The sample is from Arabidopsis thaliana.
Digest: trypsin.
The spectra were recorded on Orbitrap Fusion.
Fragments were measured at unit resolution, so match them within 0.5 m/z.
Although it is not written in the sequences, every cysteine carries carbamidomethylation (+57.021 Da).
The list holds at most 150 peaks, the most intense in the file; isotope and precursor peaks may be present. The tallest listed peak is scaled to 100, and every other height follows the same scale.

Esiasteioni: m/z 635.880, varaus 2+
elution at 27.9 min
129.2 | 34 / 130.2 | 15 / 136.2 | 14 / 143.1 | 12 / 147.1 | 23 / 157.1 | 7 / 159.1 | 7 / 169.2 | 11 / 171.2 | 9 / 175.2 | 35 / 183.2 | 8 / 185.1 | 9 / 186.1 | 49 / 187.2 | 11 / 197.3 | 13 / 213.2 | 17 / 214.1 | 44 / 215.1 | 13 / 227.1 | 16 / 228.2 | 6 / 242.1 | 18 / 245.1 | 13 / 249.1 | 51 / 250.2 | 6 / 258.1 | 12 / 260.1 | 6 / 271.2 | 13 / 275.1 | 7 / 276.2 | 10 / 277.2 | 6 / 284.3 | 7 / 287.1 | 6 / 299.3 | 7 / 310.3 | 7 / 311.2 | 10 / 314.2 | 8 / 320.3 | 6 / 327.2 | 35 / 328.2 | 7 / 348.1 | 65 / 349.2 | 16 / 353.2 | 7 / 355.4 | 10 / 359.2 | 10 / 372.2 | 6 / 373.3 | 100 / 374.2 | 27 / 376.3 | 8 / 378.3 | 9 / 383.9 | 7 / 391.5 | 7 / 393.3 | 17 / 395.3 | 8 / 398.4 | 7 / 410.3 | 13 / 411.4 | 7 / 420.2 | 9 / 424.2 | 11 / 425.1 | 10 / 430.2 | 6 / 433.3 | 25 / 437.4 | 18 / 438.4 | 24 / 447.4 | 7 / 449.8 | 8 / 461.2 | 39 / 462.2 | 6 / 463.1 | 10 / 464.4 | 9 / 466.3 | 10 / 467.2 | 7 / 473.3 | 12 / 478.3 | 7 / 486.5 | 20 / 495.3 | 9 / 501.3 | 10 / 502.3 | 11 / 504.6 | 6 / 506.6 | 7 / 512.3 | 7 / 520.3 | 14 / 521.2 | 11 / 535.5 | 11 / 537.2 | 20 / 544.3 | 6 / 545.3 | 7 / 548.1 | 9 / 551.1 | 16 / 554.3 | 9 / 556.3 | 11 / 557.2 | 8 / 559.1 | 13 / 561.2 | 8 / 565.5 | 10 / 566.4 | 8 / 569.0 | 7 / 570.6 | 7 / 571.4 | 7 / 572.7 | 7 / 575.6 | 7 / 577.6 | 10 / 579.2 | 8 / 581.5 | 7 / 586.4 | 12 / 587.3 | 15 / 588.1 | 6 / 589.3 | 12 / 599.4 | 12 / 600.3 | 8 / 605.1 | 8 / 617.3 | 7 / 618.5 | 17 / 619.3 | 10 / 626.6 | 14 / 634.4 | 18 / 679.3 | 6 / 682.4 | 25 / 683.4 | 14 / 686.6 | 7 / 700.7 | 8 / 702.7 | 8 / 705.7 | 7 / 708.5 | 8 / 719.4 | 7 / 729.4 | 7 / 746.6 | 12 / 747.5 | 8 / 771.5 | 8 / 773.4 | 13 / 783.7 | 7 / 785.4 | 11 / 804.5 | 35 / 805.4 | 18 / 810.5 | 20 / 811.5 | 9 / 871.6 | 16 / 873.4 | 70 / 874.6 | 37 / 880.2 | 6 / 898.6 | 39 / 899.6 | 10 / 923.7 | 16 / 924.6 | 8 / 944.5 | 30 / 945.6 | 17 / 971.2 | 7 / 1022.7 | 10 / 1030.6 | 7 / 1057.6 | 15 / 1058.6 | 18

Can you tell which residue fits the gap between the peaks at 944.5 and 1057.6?
Measured gap 113.1 versus residue mass 113.1: a match to leucine or isoleucine (L/I).

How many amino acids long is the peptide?
Its length is 12 residues.

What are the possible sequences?
  NVLAPAAPYVKK [firm, 99%]

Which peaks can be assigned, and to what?
y8: 873.4
a2: 186.1
b2: 214.1
y8 iso1: 874.6
b3: 327.2
y9: 944.5
y1: 147.1
y4: 537.2
y8^2: 437.4
y9 iso1: 945.6
y10: 1057.6
Y immonium: 136.2
y4-NH3: 520.3
y2-NH3: 258.1
b5: 495.3
a3: 299.3
y5-NH3: 617.3
y6^2: 353.2
b5-NH3: 478.3
y2: 275.1